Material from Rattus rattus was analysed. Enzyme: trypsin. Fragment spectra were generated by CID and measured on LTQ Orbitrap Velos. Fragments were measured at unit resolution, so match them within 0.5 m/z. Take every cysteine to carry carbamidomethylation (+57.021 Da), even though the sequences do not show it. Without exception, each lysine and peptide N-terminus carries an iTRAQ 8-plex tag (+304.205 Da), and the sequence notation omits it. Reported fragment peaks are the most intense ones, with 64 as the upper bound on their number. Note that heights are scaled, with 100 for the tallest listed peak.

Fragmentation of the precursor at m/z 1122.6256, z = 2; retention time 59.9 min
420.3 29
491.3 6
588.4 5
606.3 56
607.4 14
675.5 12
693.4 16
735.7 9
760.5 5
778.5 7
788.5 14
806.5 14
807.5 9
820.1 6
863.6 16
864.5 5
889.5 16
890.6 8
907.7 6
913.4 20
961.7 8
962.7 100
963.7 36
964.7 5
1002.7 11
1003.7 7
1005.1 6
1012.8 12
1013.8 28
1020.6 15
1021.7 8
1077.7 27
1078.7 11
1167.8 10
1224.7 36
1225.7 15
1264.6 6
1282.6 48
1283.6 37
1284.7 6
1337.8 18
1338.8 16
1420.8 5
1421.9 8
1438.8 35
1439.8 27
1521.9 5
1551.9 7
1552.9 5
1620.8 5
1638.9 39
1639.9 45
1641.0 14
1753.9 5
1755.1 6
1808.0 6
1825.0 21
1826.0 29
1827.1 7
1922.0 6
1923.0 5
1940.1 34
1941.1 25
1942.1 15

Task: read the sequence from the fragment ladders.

At charge 2+, a precursor m/z of 1122.6256 gives a neutral mass of 2243.237 Da.

From the C-terminus, the y series, with water plus one proton (19.018) as its origin:
y2 607.4: +588.4 = possibly K(+304.21) + R (order not shown)
y3 735.7: +128.3 = Q
y4 863.6: +127.9 = Q
y5 962.7: +99.1 = V
y6 1077.7: +115.0 = D
y7 1224.7: +147.0 = F
y8 1337.8: +113.1 = L/I
y9 1438.8: +101.0 = T
y10 1551.9: +113.1 = L/I
y11 1638.9: +87.0 = S
y12 1753.9: +115.0 = D
y13 1825.0: +71.1 = A
From the end of the y ladder to the whole peptide (MH+): 419.2 = D with the terminal +304.21

For the b series, read from the N-terminus and start from a proton (1.007):
b1 420.3: +419.3 = D with the terminal +304.21
b2 491.3: +71.0 = A
b3 606.3: +115.0 = D
b4 693.4: +87.1 = S
b5 806.5: +113.1 = L/I
b6 907.7: +101.2 = T
b7 1020.6: +112.9 = L/I
b8 1167.8: +147.2 = F
b9 1282.6: +114.8 = D

Together the steps give DADSLTLFDVQQ{588.4}, with each open stretch written as its mass. L = Leu or Ile.

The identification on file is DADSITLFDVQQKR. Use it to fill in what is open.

588.4: K[iTRAQ8plex]R, 588.401 by calculation
The peptide's calculated mass is 2243.237 Da.

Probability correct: 99%
Identified fragments: 607.4: y2, 735.7: y3, 863.6: y4, 962.7: y5, 1077.7: y6, 1224.7: y7, 1337.8: y8, 1438.8: y9, 1551.9: y10, 1638.9: y11, 820.1: y11++, 1753.9: y12, 1825.0: y13, 913.4: y13++, 420.3: b1, 491.3: b2, 606.3: b3, 693.4: b4, 806.5: b5, 907.7: b6, 1020.6: b7, 1167.8: b8, 1282.6: b9, 1420.8: y9-H2O, 1421.9: y9-NH3, 1808.0: y13-NH3, 588.4: b3-H2O, 675.5: b4-H2O, 788.5: b5-H2O, 889.5: b6-H2O, 1002.7: b7-H2O, 1264.6: b9-H2O, 1620.8: b12-NH3, 778.5: a5, 807.5: b5 iso1, 864.5: y4 iso1, 890.6: b6-H2O iso1, 963.7: y5 iso1, 1003.7: b7-H2O iso1, 1021.7: b7 iso1, 1078.7: y6 iso1, 1225.7: y7 iso1, 1283.6: b9 iso1, 1338.8: y8 iso1, 1439.8: y9 iso1, 1552.9: y10 iso1, 1639.9: y11 iso1, 1755.1: y12 iso1, 1826.0: y13 iso1